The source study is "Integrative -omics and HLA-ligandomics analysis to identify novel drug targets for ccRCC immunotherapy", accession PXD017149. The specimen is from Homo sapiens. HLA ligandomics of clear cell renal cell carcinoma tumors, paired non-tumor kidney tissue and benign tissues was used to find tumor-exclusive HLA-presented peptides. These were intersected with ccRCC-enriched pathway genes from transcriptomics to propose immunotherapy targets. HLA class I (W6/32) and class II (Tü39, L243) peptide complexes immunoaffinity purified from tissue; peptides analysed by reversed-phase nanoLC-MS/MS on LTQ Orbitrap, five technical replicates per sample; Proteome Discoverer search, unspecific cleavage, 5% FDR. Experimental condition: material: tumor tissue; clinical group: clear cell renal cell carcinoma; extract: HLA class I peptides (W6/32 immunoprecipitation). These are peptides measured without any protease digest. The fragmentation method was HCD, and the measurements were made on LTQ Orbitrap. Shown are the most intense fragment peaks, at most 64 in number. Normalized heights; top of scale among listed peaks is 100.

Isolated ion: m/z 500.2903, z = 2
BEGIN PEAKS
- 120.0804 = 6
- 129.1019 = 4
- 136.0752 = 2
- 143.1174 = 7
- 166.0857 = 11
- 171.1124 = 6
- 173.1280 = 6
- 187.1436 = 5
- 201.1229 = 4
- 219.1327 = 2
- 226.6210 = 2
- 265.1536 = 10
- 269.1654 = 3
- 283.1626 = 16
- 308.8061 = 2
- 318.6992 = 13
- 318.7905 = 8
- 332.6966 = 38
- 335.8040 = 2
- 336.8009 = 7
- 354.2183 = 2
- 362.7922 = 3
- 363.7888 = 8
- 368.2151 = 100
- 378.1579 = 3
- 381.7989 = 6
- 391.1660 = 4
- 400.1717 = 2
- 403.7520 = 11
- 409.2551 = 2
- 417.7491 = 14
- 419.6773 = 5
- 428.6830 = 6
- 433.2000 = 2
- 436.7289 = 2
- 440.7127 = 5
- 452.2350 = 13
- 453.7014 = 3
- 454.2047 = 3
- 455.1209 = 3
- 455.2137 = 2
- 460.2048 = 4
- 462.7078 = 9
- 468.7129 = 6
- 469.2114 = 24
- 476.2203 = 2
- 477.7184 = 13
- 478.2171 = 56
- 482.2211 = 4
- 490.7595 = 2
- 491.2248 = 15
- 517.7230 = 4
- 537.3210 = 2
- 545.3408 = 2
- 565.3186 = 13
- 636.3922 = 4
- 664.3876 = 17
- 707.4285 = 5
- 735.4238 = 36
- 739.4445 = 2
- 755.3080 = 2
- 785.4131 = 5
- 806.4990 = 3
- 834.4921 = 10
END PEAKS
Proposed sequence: SRAHLVAVF 99%
Molecular formula: C46H74N14O11
Calculated mass: 998.5661 Da
Precursor mass error: -0.1 ppm
Matched intensity: 53%
Bonds covered: 5 of 8
Protein: Annexin A11 (ANXA11, P50995)
Taxon: Homo sapiens
Fragment ions:
* 166.0857 = y1
* 265.1536 = y2
* 452.2350 = b4
* 226.6210 = b4++
* 565.3186 = b5
* 283.1626 = b5++
* 664.3876 = b6
* 332.6966 = b6++
* 735.4238 = b7
* 368.2151 = b7++
* 834.4921 = b8
* 417.7491 = b8++
* 537.3210 = a5
* 636.3922 = a6
* 707.4285 = a7
* 806.4990 = a8
* 143.1174 = internal VA-CO
* 171.1124 = internal VA
* 120.0804 = imm F